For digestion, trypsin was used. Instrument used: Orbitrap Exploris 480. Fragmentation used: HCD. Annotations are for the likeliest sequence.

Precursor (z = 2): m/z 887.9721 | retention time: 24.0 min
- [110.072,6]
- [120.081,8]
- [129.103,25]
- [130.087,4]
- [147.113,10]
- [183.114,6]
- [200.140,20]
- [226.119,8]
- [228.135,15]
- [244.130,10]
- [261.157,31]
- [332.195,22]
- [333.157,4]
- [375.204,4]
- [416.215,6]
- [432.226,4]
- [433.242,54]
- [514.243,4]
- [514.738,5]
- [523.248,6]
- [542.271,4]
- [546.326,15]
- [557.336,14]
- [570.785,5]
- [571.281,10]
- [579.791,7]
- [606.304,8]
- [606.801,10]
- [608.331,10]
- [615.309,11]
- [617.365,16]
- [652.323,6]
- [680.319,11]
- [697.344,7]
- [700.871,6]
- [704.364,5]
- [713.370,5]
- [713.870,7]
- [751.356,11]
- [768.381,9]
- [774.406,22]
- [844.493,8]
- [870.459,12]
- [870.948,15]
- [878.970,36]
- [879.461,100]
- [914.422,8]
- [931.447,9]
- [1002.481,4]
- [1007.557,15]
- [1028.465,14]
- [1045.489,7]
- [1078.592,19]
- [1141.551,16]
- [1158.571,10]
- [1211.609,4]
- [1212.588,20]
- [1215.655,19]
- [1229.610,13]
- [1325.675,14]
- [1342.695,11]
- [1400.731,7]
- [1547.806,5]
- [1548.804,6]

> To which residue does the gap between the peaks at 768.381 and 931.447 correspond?
Observed difference: 163.066. Matching residue: tyrosine (Y). Residue mass: 163.063.

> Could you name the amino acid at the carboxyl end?
The residue is lysine (K).

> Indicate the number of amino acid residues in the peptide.
The peptide has 16 residues.

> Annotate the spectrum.
y1	147.113
y2	261.157
y3	332.195
y4	433.242
y5	546.326
y6	617.365
y8	844.493
y9	1007.557
y10	1078.592
y11	1215.655
y11++	608.331
y13	1400.731
y13++	700.871
y14	1547.806
y14++	774.406
b2	228.135
b3	375.204
b4	432.226
b6	697.344
b7	768.381
b8	931.447
b9	1045.489
b9++	523.248
b10	1158.571
b10++	579.791
b11	1229.610
b11++	615.309
b12	1342.695
y1-H2O	129.103
y1-NH3	130.087
y2-NH3	244.130
y4-NH3	416.215
b5-H2O	542.271
b6-NH3	680.319
b7-NH3	751.356
b8-NH3	914.422
b9-NH3	1028.465
b9-H2O++	514.243
b9-NH3++	514.738
b10-NH3	1141.551
b10-H2O++	570.785
b10-NH3++	571.281
b11-H2O	1211.609
b11-NH3	1212.588
b11-H2O++	606.304
b11-NH3++	606.801
b12-NH3	1325.675
b13-H2O++	713.370
a2	200.140
parent-H2O++	878.970
parent-NH3++	879.461
int. FGQ	333.157
immonium H	110.072
immonium F	120.081
b13-H2O++ iso1	713.870
y14 iso1	1548.804

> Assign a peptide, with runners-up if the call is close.
QVFGQHAYNIAITANK
Probability correct: 0.99

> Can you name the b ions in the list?
b2, b3, b4, b6, b7, b8, b9, b10, b11 and b12.

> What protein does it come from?
3-oxoacyl-[acyl-carrier-protein] synthase 2 (fabF, Q72CS9, Nitratidesulfovibrio vulgaris), residues 322 to 337.